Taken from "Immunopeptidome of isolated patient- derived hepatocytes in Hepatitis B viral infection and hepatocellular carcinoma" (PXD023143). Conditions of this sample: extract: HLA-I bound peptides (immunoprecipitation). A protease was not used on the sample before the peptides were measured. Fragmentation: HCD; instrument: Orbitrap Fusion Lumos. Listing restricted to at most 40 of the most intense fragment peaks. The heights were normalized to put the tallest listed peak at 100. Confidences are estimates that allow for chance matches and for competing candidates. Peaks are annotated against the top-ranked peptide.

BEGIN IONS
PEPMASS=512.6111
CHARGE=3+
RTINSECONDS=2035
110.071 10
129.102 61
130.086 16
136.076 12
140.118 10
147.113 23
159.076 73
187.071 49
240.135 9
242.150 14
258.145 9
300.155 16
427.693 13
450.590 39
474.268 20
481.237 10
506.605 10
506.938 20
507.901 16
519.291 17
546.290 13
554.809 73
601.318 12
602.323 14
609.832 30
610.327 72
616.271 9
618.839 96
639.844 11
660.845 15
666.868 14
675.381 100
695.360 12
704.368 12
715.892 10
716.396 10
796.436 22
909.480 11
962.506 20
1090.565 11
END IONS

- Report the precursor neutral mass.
  By the relation M = (m/z − 1.00728) × 3, M is 1534.811 Da.

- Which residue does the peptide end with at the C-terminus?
  Lysine (K).

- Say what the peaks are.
  y1 +K 147.113 | y7 909.480 | y8(2+) +K 519.291 | y9(2+) +A 554.809 | y10(2+) +Q 618.839 | y11(2+) +L 675.381 | y11(3+) 450.590 | y12(3+) +A 474.268 | b2 +DA 187.071 | b3 +L 300.155 | b12(2+) 695.360 | y1-H2O 129.102 | y1-NH3 130.086 | y2-NH3 258.145 | y10-H2O(2+) 609.832 | y11-NH3(2+) 666.868 | b5-H2O 481.237 | a2 159.076 | precursor-H2O(3+) 506.605 | precursor-NH3(3+) 506.938 | internal LQ 242.150 | immonium Y 136.076

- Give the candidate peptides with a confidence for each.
  DALQAKVRESYQK
Probability correct: 99%